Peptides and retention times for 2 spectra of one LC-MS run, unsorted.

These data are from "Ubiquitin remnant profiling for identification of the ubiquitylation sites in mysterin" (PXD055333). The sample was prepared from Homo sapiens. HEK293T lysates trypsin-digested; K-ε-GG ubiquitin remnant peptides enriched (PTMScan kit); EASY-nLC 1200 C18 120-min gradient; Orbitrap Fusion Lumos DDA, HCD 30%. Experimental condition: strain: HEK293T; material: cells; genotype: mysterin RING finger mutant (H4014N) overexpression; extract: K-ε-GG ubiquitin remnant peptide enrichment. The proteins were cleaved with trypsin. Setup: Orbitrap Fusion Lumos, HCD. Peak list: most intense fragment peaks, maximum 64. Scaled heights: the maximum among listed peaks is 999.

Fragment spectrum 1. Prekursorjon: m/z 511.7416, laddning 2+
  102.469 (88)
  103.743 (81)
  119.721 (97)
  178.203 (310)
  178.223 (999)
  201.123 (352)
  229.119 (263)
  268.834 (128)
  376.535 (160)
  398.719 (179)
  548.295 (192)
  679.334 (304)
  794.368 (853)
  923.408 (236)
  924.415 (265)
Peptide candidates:
* VEDMMK[GG]R, 99%
Interpreted peaks:
a2 201.123
b2 229.119
y3 548.295
y4 679.334
y5 794.368
y6 923.408
y6+i 924.415
Recorded at 35.3 min

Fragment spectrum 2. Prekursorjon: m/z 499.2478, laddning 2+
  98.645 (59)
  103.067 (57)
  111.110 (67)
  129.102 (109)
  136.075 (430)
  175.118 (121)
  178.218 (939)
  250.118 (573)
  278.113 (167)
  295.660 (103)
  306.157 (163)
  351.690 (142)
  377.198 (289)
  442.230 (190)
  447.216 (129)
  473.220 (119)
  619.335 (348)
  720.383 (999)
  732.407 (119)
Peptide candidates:
* NYTK[GG]AMR, 99%
Interpreted peaks:
Y immonium 136.075
y1 175.118
a2 250.118
b2 278.113
y2 306.157
y5-18^2 351.690
y3 377.198
y6^2 442.230
y4 619.335
y5 720.383
Recorded at 31.0 min